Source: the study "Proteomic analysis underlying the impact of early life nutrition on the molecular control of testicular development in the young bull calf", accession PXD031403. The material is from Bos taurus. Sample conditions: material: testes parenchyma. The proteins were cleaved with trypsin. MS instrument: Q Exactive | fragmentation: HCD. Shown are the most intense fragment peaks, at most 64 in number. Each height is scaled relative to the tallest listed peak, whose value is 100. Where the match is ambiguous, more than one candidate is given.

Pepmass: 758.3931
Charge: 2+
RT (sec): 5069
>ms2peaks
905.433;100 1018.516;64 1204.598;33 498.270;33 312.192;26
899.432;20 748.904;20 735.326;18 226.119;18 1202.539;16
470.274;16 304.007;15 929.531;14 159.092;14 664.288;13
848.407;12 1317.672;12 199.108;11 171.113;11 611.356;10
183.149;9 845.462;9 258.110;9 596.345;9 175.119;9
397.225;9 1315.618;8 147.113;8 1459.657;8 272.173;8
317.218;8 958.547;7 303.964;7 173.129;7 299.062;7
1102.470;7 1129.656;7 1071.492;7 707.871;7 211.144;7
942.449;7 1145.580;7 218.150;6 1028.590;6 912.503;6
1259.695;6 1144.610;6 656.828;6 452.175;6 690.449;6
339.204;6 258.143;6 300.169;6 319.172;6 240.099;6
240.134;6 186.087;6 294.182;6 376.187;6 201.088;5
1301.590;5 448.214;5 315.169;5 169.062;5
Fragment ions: y1 +R at 175.119; y3 +GS at 319.172; y4 +E at 448.214; y6 +SE at 664.288; y7 +A at 735.326; y8 +L at 848.407; y9 +G at 905.433; y10 +I at 1018.516; y11 +W at 1204.598; y12 +L at 1317.672; y13 2+ +P at 707.871; b2 +TP at 199.108; b3 +L at 312.192; b4 +W at 498.270; b5 +I at 611.356; b3-H2O at 294.182; a2 at 171.113; a4 at 470.274; internal-PL-CO at 183.149; internal-PL at 211.144; internal-LW-CO at 272.173; internal-LW at 300.169; internal-PLW at 397.225; immonium W at 159.092
Shortlist: {"TPLWIGLASEEGSR": 0.99}
PTMs: none | Chemical formula: C67H106N18O22 | Theoretical neutral mass: 1514.7729 Da | Precursor mass error: -0.8 ppm | Backbone bonds with an ion: 11 of 13 | Source protein: C-type mannose receptor 2 (MRC2, A0A3Q1M5H7) | Position in protein: 1180-1193 | Stretches of unproven order: S9-E10, G12-S13
Looks chimeric with: TGVGYPQLSAVMEC[Carbamidomethyl]ADAAHGLK/3 at m/z 759.03, with y1 at 147.113; b3 at 258.143; b4 at 315.169; y3 at 317.218; y9 at 942.449; y10 at 1071.492; y12 at 1301.590; y14 at 1459.657